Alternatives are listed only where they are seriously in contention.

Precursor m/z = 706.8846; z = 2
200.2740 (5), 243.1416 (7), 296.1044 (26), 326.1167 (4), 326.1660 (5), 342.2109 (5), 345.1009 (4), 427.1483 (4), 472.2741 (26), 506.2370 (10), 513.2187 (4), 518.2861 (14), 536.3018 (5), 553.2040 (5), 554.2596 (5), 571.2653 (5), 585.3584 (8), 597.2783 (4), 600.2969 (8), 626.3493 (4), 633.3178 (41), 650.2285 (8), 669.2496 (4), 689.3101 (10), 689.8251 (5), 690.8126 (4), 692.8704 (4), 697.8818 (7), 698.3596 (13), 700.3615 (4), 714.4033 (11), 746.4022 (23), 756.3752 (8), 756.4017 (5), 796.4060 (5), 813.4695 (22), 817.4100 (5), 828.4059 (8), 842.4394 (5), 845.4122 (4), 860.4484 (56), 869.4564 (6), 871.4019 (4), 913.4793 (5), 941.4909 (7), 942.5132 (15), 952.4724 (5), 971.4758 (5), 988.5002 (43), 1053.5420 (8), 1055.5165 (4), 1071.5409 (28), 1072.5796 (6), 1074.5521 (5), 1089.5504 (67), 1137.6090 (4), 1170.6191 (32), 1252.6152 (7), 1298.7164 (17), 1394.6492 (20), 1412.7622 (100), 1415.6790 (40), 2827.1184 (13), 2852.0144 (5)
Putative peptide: [+57.0215]-GKVEEVELPVEK (weak, 45%); alternatively GK[+57.0215]VEEVELPVEK (very weak, 25%)
Fragment matches (top candidate): 243.1416 b(2), 342.2109 b(3), 472.2741 y(4), 585.3584 y(5), 600.2969 b(5), 697.8818 p-H2O++, 714.4033 y(6), 813.4695 y(7), 828.4059 b(7), 941.4909 b(8), 942.5132 y(8), 1053.5420 y(9)-H2O, 1137.6090 b(10), 1170.6191 y(10), 1298.7164 y(11), 1412.7622 p

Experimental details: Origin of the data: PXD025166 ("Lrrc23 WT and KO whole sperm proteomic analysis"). The sample originates from Mus musculus. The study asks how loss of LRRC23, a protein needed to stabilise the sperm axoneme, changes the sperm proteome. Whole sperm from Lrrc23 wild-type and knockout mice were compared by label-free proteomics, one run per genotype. Experimental condition: material: sperm; genotype: wild type; extract: urea lysate, trypsin digest. Digestion protease: trypsin. The instrument used was timsTOF Pro.